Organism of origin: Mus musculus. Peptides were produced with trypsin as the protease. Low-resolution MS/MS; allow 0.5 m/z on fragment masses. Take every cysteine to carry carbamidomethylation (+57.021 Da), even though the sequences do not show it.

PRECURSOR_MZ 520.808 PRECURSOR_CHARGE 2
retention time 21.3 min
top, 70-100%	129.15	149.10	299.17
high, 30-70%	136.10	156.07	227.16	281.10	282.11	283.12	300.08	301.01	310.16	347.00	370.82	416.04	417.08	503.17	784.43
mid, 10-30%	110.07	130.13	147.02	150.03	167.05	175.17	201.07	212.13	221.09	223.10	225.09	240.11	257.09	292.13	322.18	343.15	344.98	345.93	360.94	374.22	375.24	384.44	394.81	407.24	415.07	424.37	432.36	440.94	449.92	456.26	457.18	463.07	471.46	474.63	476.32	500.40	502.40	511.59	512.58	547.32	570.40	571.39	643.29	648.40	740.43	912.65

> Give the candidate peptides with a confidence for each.
1. KKTIELTAH 0.95

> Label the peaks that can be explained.
* 156.07 = y1
* 784.43 = y7
* 227.16 = y2
* 110.07 = immonium H
* 240.11 = b2-17
* 570.40 = y5
* 221.09 = y4^2+
* 471.46 = b4
* 912.65 = y8
* 257.09 = b2

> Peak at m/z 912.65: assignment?
Identity of m/z 912.65: y8 - the last 8 residues (KTIELTAH), charge 1+.